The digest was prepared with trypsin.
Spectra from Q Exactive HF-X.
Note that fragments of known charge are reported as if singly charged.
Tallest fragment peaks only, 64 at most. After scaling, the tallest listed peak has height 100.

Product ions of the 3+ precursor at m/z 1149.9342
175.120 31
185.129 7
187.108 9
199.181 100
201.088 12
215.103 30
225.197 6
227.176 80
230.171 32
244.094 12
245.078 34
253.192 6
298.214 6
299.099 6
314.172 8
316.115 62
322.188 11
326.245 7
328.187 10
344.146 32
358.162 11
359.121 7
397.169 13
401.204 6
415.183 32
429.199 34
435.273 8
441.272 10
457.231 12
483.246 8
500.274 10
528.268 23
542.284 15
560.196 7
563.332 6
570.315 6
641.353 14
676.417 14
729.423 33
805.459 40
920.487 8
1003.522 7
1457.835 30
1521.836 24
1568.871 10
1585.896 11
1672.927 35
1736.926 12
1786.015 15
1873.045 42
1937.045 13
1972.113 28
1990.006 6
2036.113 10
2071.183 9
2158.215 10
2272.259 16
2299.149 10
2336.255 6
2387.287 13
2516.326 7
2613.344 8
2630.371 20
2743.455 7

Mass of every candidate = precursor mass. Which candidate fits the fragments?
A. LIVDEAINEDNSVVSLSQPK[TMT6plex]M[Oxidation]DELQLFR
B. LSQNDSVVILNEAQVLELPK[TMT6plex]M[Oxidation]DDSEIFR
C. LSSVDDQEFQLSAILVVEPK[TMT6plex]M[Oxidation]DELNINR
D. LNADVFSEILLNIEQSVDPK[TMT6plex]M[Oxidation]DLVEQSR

Final answer: A, LIVDEAINEDNSVVSLSQPK[TMT6plex]M[Oxidation]DELQLFR.

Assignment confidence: 95%
Also possible: LIVDEAINEDNSVVSLSQP[Oxidation]K[TMT6plex]MDELQLFR: 5%
Interpreted peaks under the best match: 175.120 -> y1, 322.188 -> y2, 435.273 -> y3, 563.332 -> y4, 676.417 -> y5, 805.459 -> y6, 920.487 -> y7, 1521.836 -> y10, 1736.926 -> y12, 1937.045 -> y14, 2036.113 -> y15, 2336.255 -> y18, 227.176 -> b2, 326.245 -> b3, 441.272 -> b4, 570.315 -> b5, 641.353 -> b6, 1003.522 -> y8-CH4SO, 1457.835 -> y10-CH4SO, 1585.896 -> y11-CH4SO, 1672.927 -> y12-CH4SO, 1786.015 -> y13-CH4SO, 1873.045 -> y14-CH4SO, 1972.113 -> y15-CH4SO, 2071.183 -> y16-CH4SO, 2158.215 -> y17-CH4SO, 2272.259 -> y18-CH4SO, 2387.287 -> y19-CH4SO, 2516.326 -> y20-CH4SO, 2630.371 -> y21-CH4SO, 2743.455 -> y22-CH4SO, 199.181 -> a2, 314.172 -> EAI internal, 316.115 -> DEA internal, 328.187 -> IVD internal, 344.146 -> VDE internal, 358.162 -> DEL internal, 359.121 -> NED internal, 415.183 -> VDEA internal, 429.199 -> DEAI internal, 457.231 -> IVDE internal, 230.171 -> cleaved tag